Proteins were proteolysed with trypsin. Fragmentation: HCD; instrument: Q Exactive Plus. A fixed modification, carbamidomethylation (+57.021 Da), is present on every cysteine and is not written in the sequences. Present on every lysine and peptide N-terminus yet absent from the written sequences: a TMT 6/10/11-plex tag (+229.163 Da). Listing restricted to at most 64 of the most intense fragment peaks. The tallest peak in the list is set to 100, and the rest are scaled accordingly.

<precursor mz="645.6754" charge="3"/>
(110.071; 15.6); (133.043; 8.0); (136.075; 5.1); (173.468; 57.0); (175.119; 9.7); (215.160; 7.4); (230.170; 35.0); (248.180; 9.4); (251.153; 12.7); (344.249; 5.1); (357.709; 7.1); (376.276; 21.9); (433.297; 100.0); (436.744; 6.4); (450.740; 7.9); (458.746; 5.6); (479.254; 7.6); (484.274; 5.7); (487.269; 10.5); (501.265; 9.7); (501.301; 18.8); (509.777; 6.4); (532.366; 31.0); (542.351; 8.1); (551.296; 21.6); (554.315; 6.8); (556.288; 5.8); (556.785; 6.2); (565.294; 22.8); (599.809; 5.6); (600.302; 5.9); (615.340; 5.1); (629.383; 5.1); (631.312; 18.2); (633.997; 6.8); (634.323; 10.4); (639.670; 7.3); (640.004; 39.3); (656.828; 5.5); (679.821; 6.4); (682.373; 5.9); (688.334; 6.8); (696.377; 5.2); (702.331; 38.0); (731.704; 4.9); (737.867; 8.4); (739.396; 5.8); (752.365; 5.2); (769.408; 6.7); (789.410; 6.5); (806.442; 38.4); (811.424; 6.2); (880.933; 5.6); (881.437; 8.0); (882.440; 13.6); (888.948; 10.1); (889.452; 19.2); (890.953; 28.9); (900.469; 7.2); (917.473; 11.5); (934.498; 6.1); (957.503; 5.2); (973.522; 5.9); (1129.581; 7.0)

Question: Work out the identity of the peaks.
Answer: y1 = 376.276, y2 = 433.297, y3 = 532.366, y5 = 806.442, y6 = 934.498, b2 = 501.301, b2^2 = 251.153, b6 = 900.469, b6^2 = 450.740, b7^2 = 501.265, b8 = 1129.581, b8^2 = 565.294, b10^2 = 702.331, y4-NH3 = 629.383, y5-NH3 = 789.410, y6-NH3 = 917.473, b2-NH3 = 484.274, b4-NH3 = 682.373, b5-NH3 = 769.408, b8-H2O^2 = 556.288, b8-NH3^2 = 556.785, p-H2O^3 = 639.670, p-NH3^3 = 640.004, imm(C(cam)) = 133.043, whole tag = 230.170

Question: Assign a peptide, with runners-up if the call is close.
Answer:
- RDPTSNTQCNVGK - firm, 99%

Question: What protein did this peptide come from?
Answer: Oxidoreductase-like protein (CTHT_0050220, G0SBG8, Chaetomium thermophilum), residues 281 to 293.

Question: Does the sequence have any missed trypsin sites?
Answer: Number missed: 1, directly after R1.

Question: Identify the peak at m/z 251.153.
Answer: At m/z 251.153: b2^2, corresponding to the first 2 residues (RD), charge 2+.